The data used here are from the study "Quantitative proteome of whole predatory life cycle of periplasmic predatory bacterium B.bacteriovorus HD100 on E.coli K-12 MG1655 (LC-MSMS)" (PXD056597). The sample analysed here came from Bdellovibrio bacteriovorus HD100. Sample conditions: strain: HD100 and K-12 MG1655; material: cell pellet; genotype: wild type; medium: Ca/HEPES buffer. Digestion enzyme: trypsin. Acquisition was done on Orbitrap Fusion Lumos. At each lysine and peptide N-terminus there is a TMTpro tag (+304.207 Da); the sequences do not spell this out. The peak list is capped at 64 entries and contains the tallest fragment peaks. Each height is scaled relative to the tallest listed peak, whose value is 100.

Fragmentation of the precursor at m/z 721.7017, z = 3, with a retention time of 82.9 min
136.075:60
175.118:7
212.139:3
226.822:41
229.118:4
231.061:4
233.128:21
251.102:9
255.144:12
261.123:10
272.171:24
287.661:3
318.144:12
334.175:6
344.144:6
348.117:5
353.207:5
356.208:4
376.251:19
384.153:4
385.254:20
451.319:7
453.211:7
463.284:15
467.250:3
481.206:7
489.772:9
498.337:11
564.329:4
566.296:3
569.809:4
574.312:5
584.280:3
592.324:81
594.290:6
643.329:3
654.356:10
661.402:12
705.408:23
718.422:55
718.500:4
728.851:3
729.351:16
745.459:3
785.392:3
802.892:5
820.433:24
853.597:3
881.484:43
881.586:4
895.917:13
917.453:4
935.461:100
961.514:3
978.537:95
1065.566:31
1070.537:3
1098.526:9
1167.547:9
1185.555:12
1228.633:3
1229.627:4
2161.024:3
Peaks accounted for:
- y1, 175.118
- y2, 272.171
- y3, 385.254
- y4, 498.337
- y5, 661.402
- y6, 718.422
- y7, 881.484
- y8, 978.537
- y8++, 489.772
- y9, 1065.566
- y10, 1228.633
- b1, 376.251
- b2, 463.284
- b3, 592.324
- b4, 705.408
- b5, 820.433
- b6, 935.461
- b7, 1098.526
- b8, 1185.555
- y2-NH3, 255.144
- y8-NH3, 961.514
- b3-H2O, 574.312
- b6-H2O, 917.453
- b8-H2O, 1167.547
- a3, 564.329
- internal LD, 229.118
- internal DD, 231.061
- internal PY-CO, 233.128
- internal YS, 251.102
- internal PY, 261.123
- internal PYG, 318.144
- internal GYL, 334.175
- internal LDD, 344.144
- internal YGY, 384.153
- internal PYGY, 481.206
- internal PYGYL, 594.290
- imm Y, 136.075
- y10 iso1, 1229.627
Shortlist: {"ASELDDYSPYGYLLPR": "very strong, 99%"}
Modified residues: only the fixed ones; Molecular formula: C93[13C]7H148N20[15N]2O31; Cleavages seen: 15 of 15; Source protein: TolB protein (Bd0632, Q6MQ52); Taxon: Bdellovibrio bacteriovorus; Observed mass: 2162.083 Da